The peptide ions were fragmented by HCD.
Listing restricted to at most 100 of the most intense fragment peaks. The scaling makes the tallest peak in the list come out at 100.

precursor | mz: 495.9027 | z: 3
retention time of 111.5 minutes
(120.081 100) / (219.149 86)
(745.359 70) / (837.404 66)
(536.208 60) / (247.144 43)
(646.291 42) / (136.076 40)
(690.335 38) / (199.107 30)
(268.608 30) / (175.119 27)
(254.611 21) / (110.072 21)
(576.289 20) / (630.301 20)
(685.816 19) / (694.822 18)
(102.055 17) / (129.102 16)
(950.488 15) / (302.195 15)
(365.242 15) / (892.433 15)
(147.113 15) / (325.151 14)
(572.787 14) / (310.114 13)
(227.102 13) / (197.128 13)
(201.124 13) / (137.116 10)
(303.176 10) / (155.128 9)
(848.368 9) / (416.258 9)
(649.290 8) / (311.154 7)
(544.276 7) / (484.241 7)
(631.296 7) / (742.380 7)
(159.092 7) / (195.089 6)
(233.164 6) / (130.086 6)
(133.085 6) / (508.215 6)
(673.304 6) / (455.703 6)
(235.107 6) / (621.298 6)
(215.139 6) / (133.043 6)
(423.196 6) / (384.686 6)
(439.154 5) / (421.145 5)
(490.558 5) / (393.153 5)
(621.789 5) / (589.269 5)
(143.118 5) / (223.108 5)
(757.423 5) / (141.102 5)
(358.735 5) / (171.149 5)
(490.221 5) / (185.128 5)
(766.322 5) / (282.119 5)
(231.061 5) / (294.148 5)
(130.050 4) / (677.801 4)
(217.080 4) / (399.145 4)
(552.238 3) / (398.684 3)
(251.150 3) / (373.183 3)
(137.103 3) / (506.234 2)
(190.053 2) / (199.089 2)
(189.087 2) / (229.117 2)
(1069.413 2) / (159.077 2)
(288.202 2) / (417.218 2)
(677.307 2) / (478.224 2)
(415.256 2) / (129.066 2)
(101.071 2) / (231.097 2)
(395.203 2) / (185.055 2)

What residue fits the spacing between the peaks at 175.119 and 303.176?
With a residue mass of 128.059, glutamine (Q) matches the gap of 128.057.

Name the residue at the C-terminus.
Arginine, i.e. R.

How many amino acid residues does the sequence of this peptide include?
It contains 12 residues.

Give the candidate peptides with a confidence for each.
PEN[+0.9840]GHIFNC[+57.0215]IQR - 99%

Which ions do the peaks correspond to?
[(101.071, "Q immonium"), (102.055, "E immonium"), (110.072, "H immonium"), (120.081, "F immonium"), (133.043, "C(cam) immonium"), (175.119, "y1"), (195.089, "int(GH)"), (199.107, "a2"), (227.102, "b2"), (251.150, "int(HI)"), (268.608, "b5^2"), (303.176, "y2"), (310.114, "int(N[+0.9840]GH)"), (325.151, "b6^2"), (398.684, "b7^2"), (399.145, "b4"), (416.258, "y3"), (423.196, "int(N[+0.9840]GHI)"), (439.154, "int(EN[+0.9840]GH)"), (455.703, "b8^2"), (490.221, "p-17^3"), (490.558, "p-17^3 13C"), (508.215, "a5"), (536.208, "b5"), (544.276, "y8^2"), (572.787, "y9^2"), (576.289, "y4"), (621.298, "a6"), (621.789, "y10-17^2"), (630.301, "y10^2"), (649.290, "b6"), (673.304, "y5-17"), (685.816, "y11-18^2"), (690.335, "y5"), (694.822, "y11^2"), (837.404, "y6"), (950.488, "y7")]

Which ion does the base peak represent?
At m/z 120.081: F immonium, corresponding to the immonium ion of phenylalanine.